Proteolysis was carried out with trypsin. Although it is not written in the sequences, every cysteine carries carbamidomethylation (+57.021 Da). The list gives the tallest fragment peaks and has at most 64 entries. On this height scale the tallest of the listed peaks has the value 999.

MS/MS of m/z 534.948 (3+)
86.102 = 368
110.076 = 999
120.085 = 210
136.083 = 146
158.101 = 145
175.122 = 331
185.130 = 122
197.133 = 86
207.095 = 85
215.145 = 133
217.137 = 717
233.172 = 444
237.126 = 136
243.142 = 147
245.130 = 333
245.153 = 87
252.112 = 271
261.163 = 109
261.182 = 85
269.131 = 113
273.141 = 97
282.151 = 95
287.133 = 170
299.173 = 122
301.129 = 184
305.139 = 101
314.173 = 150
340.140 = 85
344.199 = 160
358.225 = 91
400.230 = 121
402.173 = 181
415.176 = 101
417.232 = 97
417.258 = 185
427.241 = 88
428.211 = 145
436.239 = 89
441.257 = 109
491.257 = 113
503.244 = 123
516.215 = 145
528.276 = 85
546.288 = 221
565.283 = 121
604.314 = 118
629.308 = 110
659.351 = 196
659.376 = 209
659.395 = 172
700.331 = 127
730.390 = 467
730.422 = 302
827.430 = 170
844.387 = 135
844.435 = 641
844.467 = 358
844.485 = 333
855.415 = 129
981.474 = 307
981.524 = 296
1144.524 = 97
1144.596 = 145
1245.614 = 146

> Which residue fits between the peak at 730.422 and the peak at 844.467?
The spacing of 114.045 matches asparagine (N), whose residue mass is 114.043.

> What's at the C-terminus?
R, that is, arginine.

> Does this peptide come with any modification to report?
Nope.

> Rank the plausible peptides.
- PFITYHNALEIER 99%

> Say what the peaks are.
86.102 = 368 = unknown
110.076 = 999 = unknown
120.085 = 210 = imm F
136.083 = 146 = unknown
158.101 = 145 = y1-NH3
175.122 = 331 = y1
185.130 = 122 = unknown
197.133 = 86 = unknown
207.095 = 85 = unknown
215.145 = 133 = unknown
217.137 = 717 = a2
233.172 = 444 = unknown
237.126 = 136 = unknown
243.142 = 147 = unknown
245.130 = 333 = b2
245.153 = 87 = unknown
252.112 = 271 = unknown
261.163 = 109 = unknown
261.182 = 85 = unknown
269.131 = 113 = unknown
273.141 = 97 = unknown
282.151 = 95 = unknown
287.133 = 170 = y2-NH3
299.173 = 122 = internal NAL
301.129 = 184 = unknown
305.139 = 101 = unknown
314.173 = 150 = internal ALE
340.140 = 85 = unknown
344.199 = 160 = unknown
358.225 = 91 = b3
400.230 = 121 = y3-NH3
402.173 = 181 = unknown
415.176 = 101 = internal YHN
417.232 = 97 = unknown
417.258 = 185 = y3
427.241 = 88 = unknown
428.211 = 145 = b7-H2O(2+)
436.239 = 89 = internal HNAL
441.257 = 109 = b4-H2O
491.257 = 113 = y8(2+)
503.244 = 123 = unknown
516.215 = 145 = unknown
528.276 = 85 = y4-H2O
546.288 = 221 = y4
565.283 = 121 = unknown
604.314 = 118 = b5-H2O
629.308 = 110 = unknown
659.351 = 196 = unknown
659.376 = 209 = y5
659.395 = 172 = unknown
700.331 = 127 = unknown
730.390 = 467 = unknown
730.422 = 302 = y6
827.430 = 170 = y7-NH3
844.387 = 135 = unknown
844.435 = 641 = unknown
844.467 = 358 = y7
844.485 = 333 = unknown
855.415 = 129 = b7-H2O
981.474 = 307 = unknown
981.524 = 296 = y8
1144.524 = 97 = unknown
1144.596 = 145 = y9
1245.614 = 146 = y10